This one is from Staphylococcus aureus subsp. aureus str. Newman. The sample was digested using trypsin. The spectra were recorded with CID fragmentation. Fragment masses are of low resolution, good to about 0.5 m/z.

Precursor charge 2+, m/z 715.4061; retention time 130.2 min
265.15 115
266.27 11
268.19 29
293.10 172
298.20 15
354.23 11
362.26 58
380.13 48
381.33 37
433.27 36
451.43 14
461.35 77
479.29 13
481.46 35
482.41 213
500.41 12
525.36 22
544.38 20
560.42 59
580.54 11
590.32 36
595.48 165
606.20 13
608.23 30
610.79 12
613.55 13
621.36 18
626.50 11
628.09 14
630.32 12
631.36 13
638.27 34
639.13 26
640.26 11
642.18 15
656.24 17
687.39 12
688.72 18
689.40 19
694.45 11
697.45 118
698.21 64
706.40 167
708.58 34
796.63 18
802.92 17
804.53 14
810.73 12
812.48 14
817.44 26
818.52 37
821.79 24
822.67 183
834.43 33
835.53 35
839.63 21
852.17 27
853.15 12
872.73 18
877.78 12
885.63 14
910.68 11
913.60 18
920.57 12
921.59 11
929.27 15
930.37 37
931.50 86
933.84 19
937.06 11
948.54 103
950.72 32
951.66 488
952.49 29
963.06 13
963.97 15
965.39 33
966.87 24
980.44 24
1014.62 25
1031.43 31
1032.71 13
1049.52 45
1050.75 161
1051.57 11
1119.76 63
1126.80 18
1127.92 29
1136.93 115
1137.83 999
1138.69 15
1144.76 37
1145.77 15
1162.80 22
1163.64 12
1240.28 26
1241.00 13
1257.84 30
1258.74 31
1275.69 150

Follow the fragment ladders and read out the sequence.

The precursor m/z of 715.4061 at charge 2+ translates to a neutral mass of 1428.798 Da.

y series, reading in from the C-terminus, initial value water plus a proton (19.018):
y? 268.19: +249.17 = a gap of unknown composition
y? 381.33: +113.14 = L/I
y? 482.41: +101.08 = T
y? 595.48: +113.07 = L/I
y? 708.58: +113.10 = L/I
y? 822.67: +114.09 = N
y? 951.66: +128.99 = E
y? 1050.75: +99.09 = V
y? 1137.83: +87.08 = S
Last y ion to whole peptide (MH+): 291.97 = maybe E + Y; order not shown

From a start of one proton (1.007), the b ions read from the N-terminal end:
b2 293.10: +292.09 = maybe E + Y; order not shown
b3 380.13: +87.03 = S
b5 608.23: +228.10 = maybe D + L/I, or E + V, or M + P, or N + N; order not shown
b7 835.53: +227.30 = maybe A + R, or K/Q + V, or L/I + N; order not shown
b8 948.54: +113.01 = L/I
b9 1049.52: +100.98 = T
b10 1162.80: +113.28 = L/I
b11 1275.69: +112.89 = L/I
Last b -> MH+ - H2O (whole peptide): 136.10 = a gap of unknown composition

Sequence with mass gaps: <gap 292.09>SVENLLTLL<gap 136.10>. L is written for L/I.

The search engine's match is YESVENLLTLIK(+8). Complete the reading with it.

292.09: YE, 292.106 by calculation
136.10: K(+8), 136.109 by calculation
Calculated mass 1428.796 Da; observed 1428.798 Da.

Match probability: 99%
Assignments: a2 at 265.15, y2 at 268.19, b2 at 293.10, b3-H2O at 362.26, b3 at 380.13, y3 at 381.33, b4-H2O at 461.35, y4 at 482.41, b5-H2O at 590.32, y5 at 595.48, b5 at 608.23, precursor-H2O++ at 706.40, y6 at 708.58, b7-H2O at 817.44, b7-NH3 at 818.52, y7 at 822.67, b7 at 835.53, b8-NH3 at 931.50, b8 at 948.54, y8 at 951.66, y8 M+1 at 952.49, b9 at 1049.52, y9 at 1050.75, y9 M+1 at 1051.57, y10-H2O at 1119.76, y10 at 1137.83, y10 M+1 at 1138.69, b10-H2O at 1144.76, b10-H2O M+1 at 1145.77, b10 at 1162.80, b10 M+1 at 1163.64, b11-H2O at 1257.84, b11-NH3 at 1258.74, b11 at 1275.69